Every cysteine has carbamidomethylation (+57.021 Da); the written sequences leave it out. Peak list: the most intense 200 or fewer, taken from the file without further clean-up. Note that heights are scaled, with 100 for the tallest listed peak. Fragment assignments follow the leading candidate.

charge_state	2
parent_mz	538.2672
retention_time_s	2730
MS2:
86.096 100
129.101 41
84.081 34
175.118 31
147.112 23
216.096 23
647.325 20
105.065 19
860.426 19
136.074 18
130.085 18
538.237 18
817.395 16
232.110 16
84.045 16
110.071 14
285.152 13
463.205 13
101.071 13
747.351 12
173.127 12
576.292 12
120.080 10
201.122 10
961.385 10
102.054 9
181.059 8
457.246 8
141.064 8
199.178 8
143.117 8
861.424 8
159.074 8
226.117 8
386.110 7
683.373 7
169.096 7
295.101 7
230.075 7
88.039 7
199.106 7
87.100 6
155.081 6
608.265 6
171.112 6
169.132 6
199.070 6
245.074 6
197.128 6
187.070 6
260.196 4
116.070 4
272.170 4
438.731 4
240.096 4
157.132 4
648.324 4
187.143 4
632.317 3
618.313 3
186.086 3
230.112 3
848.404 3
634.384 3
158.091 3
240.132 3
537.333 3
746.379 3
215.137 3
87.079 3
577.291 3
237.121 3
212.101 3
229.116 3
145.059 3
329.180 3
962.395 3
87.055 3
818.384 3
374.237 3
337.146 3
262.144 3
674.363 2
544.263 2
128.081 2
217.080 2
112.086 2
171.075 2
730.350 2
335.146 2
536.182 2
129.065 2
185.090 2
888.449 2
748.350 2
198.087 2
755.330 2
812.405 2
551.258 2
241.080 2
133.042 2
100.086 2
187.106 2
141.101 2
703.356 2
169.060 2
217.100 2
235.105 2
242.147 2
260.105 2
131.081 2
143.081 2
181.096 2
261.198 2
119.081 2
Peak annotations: 86.096 = imm L/I | 129.101 = y1-H2O+ | 84.081 = imm K-NH3 | 147.112 = y1+ | 216.096 = b2+ | 860.426 = y7+ | 130.085 = y1-NH3+ | 84.045 = imm E-H2O | 101.071 = imm Q | 747.351 = y6+ | 102.054 = imm E | 861.424 = y7+ 13C | 88.039 = imm D | 87.100 = imm L/I 13C | 199.070 = b2-NH3+ | 260.196 = y2+ | 632.317 = y5+ | 329.180 = b3+ | 87.055 = imm N | 374.237 = y3+ | 748.350 = y6+ 13C | 198.087 = b2-H2O+ | 217.100 = b2+ 13C
Likeliest peptide: SQLDEENLK
Reliability: 99%
Lower-ranked matches: -
Modified residues: none; Elemental formula: C44H74N12O19; Error: +0.5 ppm; Intensity explained: 41%; Bond coverage: 6 of 8; Species: Mus musculus; Observed mass: 1074.520 Da; Order not fixed by the main ion series: S1-Q2

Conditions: This one is from Mus musculus. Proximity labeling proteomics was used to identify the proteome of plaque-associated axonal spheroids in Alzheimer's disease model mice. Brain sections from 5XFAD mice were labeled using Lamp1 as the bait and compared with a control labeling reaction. Experimental condition: treatment: proximity labeling with Lamp1 bait. Cleavage enzyme: trypsin. Fragment spectra were generated by HCD and measured on Q Exactive.